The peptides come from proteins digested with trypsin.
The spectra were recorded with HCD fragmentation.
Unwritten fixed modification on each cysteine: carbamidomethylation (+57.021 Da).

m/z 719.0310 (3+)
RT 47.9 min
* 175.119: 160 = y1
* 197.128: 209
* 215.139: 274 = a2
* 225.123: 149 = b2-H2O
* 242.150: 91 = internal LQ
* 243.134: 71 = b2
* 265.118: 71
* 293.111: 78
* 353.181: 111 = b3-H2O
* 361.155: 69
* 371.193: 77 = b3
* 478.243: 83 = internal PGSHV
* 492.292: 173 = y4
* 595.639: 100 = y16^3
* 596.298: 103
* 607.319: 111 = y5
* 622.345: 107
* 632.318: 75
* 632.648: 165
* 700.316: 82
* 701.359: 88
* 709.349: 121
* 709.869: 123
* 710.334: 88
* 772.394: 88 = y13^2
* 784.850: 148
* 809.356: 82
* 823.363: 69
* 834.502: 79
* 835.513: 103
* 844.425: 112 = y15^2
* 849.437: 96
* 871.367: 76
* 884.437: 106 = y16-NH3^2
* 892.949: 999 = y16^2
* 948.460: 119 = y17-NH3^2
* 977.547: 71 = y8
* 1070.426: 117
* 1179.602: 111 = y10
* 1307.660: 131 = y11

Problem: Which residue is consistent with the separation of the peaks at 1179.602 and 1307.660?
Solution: With a residue mass of 128.059, glutamine (Q) matches the gap of 128.058.

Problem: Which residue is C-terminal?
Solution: It is arginine (R).

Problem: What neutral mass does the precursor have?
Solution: Mass (neutral) 2154.071 Da, computed as (m/z − 1.00728) × 3.

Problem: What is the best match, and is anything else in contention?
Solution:
1) ELQPGSHVQSDKEIDAFVR [confident, 99%]